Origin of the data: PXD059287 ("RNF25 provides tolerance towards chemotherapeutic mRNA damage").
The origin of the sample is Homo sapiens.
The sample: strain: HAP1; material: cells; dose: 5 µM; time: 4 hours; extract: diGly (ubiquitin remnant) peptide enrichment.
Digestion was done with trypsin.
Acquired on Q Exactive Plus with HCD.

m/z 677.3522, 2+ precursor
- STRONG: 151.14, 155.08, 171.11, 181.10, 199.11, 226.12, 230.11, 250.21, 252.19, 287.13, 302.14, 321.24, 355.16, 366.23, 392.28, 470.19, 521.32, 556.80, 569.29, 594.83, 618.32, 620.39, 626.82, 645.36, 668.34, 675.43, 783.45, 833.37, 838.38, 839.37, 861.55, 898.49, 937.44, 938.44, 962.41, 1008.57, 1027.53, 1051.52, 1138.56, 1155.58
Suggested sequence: TPQEDYVEAAVK(+4)
ID confidence: fairly high, 90%
Other contenders: none close
Modifications: a SILAC label on K12; Calculated mass: 1352.6762 Da; Error: +10.1 ppm; Share of listed intensity explained: 63%; Neutral mass: 1352.690 Da; Order taken from the database: none
Marked peaks:
y1 151.14
a2 171.11
b2-H2O 181.10
b2 199.11
int(PQ) 226.12
y2 250.21
y3 321.24
int(PQE) 355.16
y4 392.28
int(PQED) 470.19
y5 521.32
y10-H2O^2 569.29
y6 620.39
y11^2 626.82
prec-H2O^2 668.34
y7 783.45
b7 833.37
y8 898.49
b8 962.41
y9 1027.53
y10-NH3 1138.56
y10 1155.58